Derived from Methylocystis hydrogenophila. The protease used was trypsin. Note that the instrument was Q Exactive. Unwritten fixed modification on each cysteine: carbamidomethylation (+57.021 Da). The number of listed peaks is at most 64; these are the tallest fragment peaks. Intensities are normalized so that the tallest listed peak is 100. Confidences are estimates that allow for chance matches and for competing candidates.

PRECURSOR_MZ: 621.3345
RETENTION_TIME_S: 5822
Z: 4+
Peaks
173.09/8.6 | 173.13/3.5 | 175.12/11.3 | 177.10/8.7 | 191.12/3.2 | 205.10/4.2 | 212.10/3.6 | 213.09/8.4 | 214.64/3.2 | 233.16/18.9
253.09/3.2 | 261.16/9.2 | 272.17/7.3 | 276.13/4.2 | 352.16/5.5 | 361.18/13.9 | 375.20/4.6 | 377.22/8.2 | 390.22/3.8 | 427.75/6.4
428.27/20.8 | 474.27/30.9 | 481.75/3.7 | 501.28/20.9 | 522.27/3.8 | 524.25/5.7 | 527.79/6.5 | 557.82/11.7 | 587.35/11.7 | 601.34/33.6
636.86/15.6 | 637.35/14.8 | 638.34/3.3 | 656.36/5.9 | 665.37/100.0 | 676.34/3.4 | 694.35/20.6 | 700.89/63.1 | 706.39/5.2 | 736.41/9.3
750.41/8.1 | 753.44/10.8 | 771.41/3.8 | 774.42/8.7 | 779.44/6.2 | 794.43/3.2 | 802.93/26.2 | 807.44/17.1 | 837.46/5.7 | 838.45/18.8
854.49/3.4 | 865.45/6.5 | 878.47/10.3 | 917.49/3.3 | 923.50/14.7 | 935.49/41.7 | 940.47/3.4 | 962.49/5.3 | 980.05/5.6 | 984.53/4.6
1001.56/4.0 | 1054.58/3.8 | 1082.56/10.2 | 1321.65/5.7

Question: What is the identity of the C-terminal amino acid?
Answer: Residue: arginine (R).

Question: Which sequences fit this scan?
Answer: TAVDHLGIAGFAGASLFTPLDRPR
Est. probability: 0.99

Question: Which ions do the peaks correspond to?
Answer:
665.37	y_12++
700.89	y_13++
935.49	b_10
601.34	y_10++
802.93	y_15++
501.28	y_8++
428.27	y_3
694.35	b_7
838.45	y_16++
807.44	b_8
636.86	y_11++
923.50	y_18++
557.82	y_9++
175.12	y_1
753.44	y_6
878.47	b_9
1082.56	b_11
736.41	y_6-NH3
177.10	internal GF-CO
774.42	y_14++
173.09	b_2
377.22	y_6++
272.17	y_2
865.45	b_18++
427.75	y_7++
779.44	a_8
656.36	y_12-H2O++
524.25	b_5
837.46	y_7-NH3
980.05	y_19++
352.16	internal VDH
984.53	y_8-NH3
276.13	internal AGF
205.10	internal GF
1001.56	y_8
676.34	b_7-H2O
854.49	y_7
917.49	b_10-H2O
214.64	y_3++
794.43	y_23+++
253.09	internal DH
Probably co-isolated: FLNPDVFTTKPDFPDYLLADR (4+), giving b_2 261.16, y_3 361.18, b_3 375.20, y_4 474.27, y_5 587.35, y_6 750.41, y_8 962.49, y_11 1321.65